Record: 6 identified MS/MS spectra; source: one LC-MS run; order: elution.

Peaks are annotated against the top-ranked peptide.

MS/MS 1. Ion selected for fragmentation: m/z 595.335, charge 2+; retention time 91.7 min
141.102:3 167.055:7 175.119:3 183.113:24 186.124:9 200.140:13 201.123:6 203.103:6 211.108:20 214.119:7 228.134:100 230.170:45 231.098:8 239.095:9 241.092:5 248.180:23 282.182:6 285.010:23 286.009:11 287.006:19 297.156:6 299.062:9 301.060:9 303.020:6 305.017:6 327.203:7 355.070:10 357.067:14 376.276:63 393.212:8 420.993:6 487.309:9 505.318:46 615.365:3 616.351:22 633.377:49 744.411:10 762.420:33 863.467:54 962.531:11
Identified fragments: y1 +K[TMT6plex] at 376.28, y2 +E at 505.32, y3 +Q at 633.38, y4 +E at 762.42, y5 +T at 863.47, y6 +V at 962.53, b2 +LN at 228.13, b3 +V at 327.20, y2-H2O at 487.31, y3-H2O at 615.37, y3-NH3 at 616.35, y4-H2O at 744.41, b2-NH3 at 211.11, a2 at 200.14, int VT-H2O at 183.11, int NV-CO at 186.12, int VT at 201.12, int TE-CO at 203.10, int NV at 214.12, int TE at 231.10, whole tag at 230.17
Call: LNVTEQEK[TMT6plex]
P(correct): 0.99
Share of listed intensity explained: 75%
Taxon: Homo sapiens
Neutral mass: 1188.655 Da

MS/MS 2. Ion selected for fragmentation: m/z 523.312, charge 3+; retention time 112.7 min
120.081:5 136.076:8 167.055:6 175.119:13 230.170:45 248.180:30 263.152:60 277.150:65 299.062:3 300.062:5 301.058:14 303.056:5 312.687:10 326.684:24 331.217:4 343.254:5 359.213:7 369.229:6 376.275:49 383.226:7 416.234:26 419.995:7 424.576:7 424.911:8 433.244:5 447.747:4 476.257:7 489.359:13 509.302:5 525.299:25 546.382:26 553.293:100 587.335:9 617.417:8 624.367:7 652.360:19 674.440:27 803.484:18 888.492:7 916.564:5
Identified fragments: y1 +K[TMT6plex] at 376.28, y2 +L at 489.36, y3 +G at 546.38, y4 +A at 617.42, y5 +G at 674.44, y6 +E at 803.48, y7 +L at 916.56, b1 +[TMT6plex]-E at 359.21, b2 +G at 416.23, b3 +H at 553.29, b3(2+) at 277.15, b4 +V at 652.36, b4(2+) at 326.68, b5(2+) +L at 383.23, b6(2+) +E at 447.75, b7(2+) +G at 476.26, a1 at 331.22, a3 at 525.30, a4 at 624.37, whole tag at 230.17
Call: [TMT6plex]-EGHVLEGAGLK[TMT6plex]
P(correct): 0.99
Share of listed intensity explained: 69%
Taxon: Homo sapiens
Neutral mass: 1566.914 Da

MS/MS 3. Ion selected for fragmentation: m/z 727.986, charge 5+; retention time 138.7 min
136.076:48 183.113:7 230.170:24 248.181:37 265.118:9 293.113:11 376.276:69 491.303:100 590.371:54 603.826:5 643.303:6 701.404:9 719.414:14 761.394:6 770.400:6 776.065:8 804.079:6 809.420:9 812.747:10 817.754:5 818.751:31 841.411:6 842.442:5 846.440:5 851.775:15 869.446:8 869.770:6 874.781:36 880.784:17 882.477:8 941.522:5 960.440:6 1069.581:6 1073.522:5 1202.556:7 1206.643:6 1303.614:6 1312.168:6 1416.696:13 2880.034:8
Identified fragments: y1 +K[TMT6plex] at 376.28, y2 +D at 491.30, y3 +V at 590.37, y4 +E at 719.41, y5 +Y at 882.48, b19(3+) at 776.07, b20(3+) +Q at 818.75, b21(3+) +V at 851.78, b22(3+) +S at 880.78, y4-H2O at 701.40, b22-NH3(2+) at 1312.17, int YE-CO at 265.12, int YE at 293.11, immonium Y at 136.08, whole tag at 230.17
Call: [TMT6plex]-ATTEDRNTALETLHQNSITQVSIYEVDK[TMT6plex] selected as M+1
P(correct): 0.85
Share of listed intensity explained: 65%
Taxon: Homo sapiens
Neutral mass: 3634.894 Da (M+1 peak)

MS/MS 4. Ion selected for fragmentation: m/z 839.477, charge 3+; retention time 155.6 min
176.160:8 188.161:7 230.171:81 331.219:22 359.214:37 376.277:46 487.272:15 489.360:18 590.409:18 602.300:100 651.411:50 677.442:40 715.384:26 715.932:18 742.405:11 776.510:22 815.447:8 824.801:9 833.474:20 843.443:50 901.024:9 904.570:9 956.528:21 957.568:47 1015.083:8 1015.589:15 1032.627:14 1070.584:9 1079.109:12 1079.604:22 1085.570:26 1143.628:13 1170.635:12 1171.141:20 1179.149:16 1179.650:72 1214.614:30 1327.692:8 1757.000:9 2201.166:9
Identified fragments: y1 +K[TMT6plex] at 376.28, y2 +L at 489.36, y3 +T at 590.41, y4 +S at 677.44, y5 +V at 776.51, y6 +Q at 904.57, y7 +Q at 1032.63, y9(2+) +LR at 651.41, y10(2+) +E at 715.93, y13(2+) +QLE at 901.02, y14(2+) +L at 957.57, y15(2+) +D at 1015.08, y16(2+) +Q at 1079.11, b1 +[TMT6plex]-E at 359.21, b2 +Q at 487.27, b3 +D at 602.30, b4 +L at 715.38, b5 +Q at 843.44, b6 +L at 956.53, b7 +E at 1085.57, b8 +E at 1214.61, b9 +L at 1327.69, b10(2+) +R at 742.41, b16(2+) at 1070.58, a1 at 331.22, a5 at 815.45, precursor-NH3(3+) at 833.47, whole tag at 230.17, y15(2+) isotope at 1015.59, y16(2+) isotope at 1079.60
Call: [TMT6plex]-EQDLQLEELRQQVSTLK[TMT6plex] selected as M+1
P(correct): 0.99
Share of listed intensity explained: 82%
Taxon: Homo sapiens
Neutral mass: 2515.409 Da (M+1 peak)

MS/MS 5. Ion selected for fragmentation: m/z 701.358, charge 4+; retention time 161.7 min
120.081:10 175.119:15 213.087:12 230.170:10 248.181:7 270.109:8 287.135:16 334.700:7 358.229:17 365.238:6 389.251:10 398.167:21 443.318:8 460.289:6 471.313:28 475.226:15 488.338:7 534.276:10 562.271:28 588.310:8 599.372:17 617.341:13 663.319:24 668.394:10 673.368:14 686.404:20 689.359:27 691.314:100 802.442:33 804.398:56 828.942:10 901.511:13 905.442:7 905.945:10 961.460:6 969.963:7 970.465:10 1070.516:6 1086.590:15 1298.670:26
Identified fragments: y1 +R at 175.12, y3 +LT at 389.25, y4 +A at 460.29, b2 +[TMT6plex]-AG at 358.23, b3 +L at 471.31, b4 +Q at 599.37, b5 +S at 686.40, b9 at 1086.59, b14(2+) at 828.94, b5-H2O at 668.39, a3 at 443.32, immonium F at 120.08, whole tag at 230.17
Call: [TMT6plex]-AGLQSLEASGRLEDEFDM[Oxidation]FALTR selected as M+1
P(correct): 0.90
Share of listed intensity explained: 26%
Taxon: Homo sapiens
Neutral mass: 2801.403 Da (M+1 peak)

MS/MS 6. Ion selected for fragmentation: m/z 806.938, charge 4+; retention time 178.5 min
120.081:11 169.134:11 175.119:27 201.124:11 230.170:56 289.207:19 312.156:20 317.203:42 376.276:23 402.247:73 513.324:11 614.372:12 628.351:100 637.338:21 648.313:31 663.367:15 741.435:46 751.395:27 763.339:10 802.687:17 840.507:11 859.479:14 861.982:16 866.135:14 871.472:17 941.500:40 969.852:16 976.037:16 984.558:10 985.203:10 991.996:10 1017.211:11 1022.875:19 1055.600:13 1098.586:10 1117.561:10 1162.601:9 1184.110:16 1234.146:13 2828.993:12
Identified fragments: y1 +R at 175.12, y3 +IN at 402.25, y5 +MD at 648.31, y6 +D at 763.34, y9 +LLQ at 1117.56, y10(2+) +R at 637.34, y12(2+) +LD at 751.40, y23(3+) at 866.14, y26(3+) +PVD at 969.85, b1 +[TMT6plex]-S at 317.20, b3 +PV at 513.32, b4 +D at 628.35, b5 +I at 741.44, b6 +V at 840.51, b9 +TGG at 1055.60, b15(2+) at 861.98, b17(2+) +LD at 976.04, b22(3+) at 859.48, b24(3+) +MD at 941.50, b26(3+) +IN at 1017.21, y21-NH3(2+) at 1184.11, a1 at 289.21, int VT at 201.12, int PVD at 312.16, whole tag at 230.17
Call: [TMT6plex]-SPVDIVTGGISPVRDLDRLLQDMDINR selected as M+1
P(correct): 0.99
Share of listed intensity explained: 77%
Taxon: Homo sapiens
Neutral mass: 3223.723 Da (M+1 peak)

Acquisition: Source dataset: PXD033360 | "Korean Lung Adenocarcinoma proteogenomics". Sample species: Homo sapiens. The sample: material: lung tissue; clinical group: never-smoker lung adenocarcinoma without EGFR or ALK alteration; extract: tryptic peptides, high-pH reversed-phase fraction, global proteome; fraction: 12. Digestion of the proteins employed trypsin. These are HCD spectra acquired on Q Exactive.